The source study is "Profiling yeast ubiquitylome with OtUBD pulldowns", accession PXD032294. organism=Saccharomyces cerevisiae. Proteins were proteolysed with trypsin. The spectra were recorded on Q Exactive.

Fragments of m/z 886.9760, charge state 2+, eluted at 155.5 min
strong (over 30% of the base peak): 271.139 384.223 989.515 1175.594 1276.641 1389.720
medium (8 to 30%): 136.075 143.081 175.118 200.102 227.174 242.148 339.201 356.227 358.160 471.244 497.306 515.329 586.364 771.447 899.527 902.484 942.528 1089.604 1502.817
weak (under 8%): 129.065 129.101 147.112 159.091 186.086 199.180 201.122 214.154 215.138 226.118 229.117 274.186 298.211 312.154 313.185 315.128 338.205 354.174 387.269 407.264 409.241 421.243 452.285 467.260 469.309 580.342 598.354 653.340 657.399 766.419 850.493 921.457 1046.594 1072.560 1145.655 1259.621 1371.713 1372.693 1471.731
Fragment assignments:
143.081: b2
159.091: W immonium
175.118: y1
186.086: NA internal
199.180: LL-CO internal
200.102: AQ internal
214.154: QL-CO internal
215.138: LT internal
227.174: LL internal
242.148: QL internal
271.139: b3
274.186: y2
313.185: AQL internal
356.227: a4
384.223: b4
387.269: y3
469.309: a5
497.306: b5
515.329: y4
580.342: b6-H2O
586.364: y5
598.354: b6
657.399: y6
766.419: b7-H2O
771.447: y7
902.484: y8
989.515: y9
1175.594: y10
1259.621: y11-NH3
1276.641: y11
1371.713: y12-H2O
1372.693: y12-NH3
1389.720: y12
1502.817: y13
Peptide matches:
* AAQLLTWSMNAAQLVR, probability 99%
Calculated mass: 1771.9403 Da | Precursor mass error: -1.6 ppm | Bond coverage: 14 of 15 | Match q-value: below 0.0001 | Taxon: Saccharomyces cerevisiae